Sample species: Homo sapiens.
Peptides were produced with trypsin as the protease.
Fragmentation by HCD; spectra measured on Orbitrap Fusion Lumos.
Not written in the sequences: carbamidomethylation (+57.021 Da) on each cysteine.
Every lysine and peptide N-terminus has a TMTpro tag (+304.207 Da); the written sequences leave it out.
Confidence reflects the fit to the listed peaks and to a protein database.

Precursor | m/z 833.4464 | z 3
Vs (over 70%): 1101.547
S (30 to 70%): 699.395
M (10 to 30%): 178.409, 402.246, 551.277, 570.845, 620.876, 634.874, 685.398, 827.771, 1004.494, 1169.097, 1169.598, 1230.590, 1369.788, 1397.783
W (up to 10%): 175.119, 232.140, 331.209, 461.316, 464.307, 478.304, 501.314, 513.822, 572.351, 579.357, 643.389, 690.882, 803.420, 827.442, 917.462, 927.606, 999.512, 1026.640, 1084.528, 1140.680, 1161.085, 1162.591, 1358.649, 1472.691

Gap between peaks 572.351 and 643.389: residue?
The residue mass of alanine (A) is 71.037, which matches the gap of 71.038.

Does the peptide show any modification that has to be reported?
None to report.

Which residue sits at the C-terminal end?
It is arginine (R).

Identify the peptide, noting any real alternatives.
1. RPLQGVANQEPSNCAAVAVGR: 99%

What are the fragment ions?
175.119 -> y1 | 232.140 -> y2 | 331.209 -> y3 | 402.246 -> y4 | 461.316 -> b1 | 478.304 -> b6²⁺ | 501.314 -> y5 | 513.822 -> b7²⁺ | 551.277 -> y11²⁺ | 570.845 -> b8²⁺ | 572.351 -> y6 | 634.874 -> b9²⁺ | 643.389 -> y7 | 690.882 -> b10-NH3²⁺ | 699.395 -> b10²⁺ | 803.420 -> y8 | 827.442 -> p-H2O³⁺ | 827.771 -> p-NH3³⁺ | 917.462 -> y9 | 999.512 -> b16²⁺ | 1004.494 -> y10 | 1026.640 -> b7 | 1084.528 -> y11-NH3 | 1101.547 -> y11 | 1140.680 -> b8 | 1230.590 -> y12 | 1358.649 -> y13 | 1369.788 -> a10 | 1397.783 -> b10 | 1472.691 -> y14

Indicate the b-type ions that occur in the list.
b1, b6, b7, b8, b9, b10 and b16.

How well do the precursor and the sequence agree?
Calc. m/z 833.4454, error +1.2 ppm.

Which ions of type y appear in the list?
y1, y2, y3, y4, y5, y6, y7, y8, y9, y10, y11, y12, y13 and y14.

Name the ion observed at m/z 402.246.
Peak m/z 402.246 -> y4: the last 4 residues (AVGR), charge 1+.